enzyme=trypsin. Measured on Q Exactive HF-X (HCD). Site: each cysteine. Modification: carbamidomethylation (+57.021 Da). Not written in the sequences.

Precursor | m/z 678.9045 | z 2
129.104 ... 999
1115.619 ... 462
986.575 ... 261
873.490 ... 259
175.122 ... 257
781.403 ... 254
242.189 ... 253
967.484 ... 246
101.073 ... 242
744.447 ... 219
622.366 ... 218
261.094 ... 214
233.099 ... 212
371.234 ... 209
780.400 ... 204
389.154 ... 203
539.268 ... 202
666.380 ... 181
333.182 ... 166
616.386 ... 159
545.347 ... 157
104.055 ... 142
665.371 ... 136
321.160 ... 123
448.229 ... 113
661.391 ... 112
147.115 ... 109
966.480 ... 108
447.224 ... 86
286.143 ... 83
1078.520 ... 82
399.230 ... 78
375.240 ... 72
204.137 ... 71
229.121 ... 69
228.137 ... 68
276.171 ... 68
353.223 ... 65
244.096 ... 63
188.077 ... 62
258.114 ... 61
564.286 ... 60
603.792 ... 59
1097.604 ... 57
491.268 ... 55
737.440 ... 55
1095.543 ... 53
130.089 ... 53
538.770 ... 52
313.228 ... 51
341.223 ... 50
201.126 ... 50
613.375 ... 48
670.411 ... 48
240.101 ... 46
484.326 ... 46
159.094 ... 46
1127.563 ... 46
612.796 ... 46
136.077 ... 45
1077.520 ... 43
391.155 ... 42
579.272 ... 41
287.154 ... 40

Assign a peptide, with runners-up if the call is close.
LKELEQAGIVTR (prob. 99%)

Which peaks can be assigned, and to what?
Imm-Q 101.073
y1 175.122
b2 242.189
y2 276.171
int(AGIV) 341.223
b3-H2O 353.223
b3 371.234
y3 375.240
y5 545.347
y6 616.386
y11++ 622.366
y7 744.447
y8 873.490
y9 986.575
y10-H2O 1097.604
y10 1115.619

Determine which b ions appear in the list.
b2 and b3.

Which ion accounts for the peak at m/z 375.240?
m/z 375.240 represents y3, namely the last 3 residues (VTR), charge 1+.

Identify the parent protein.
Transcriptional regulator (CKN69_13060, A0A4R9CGL8, Carnobacterium divergens), residues 60 to 71.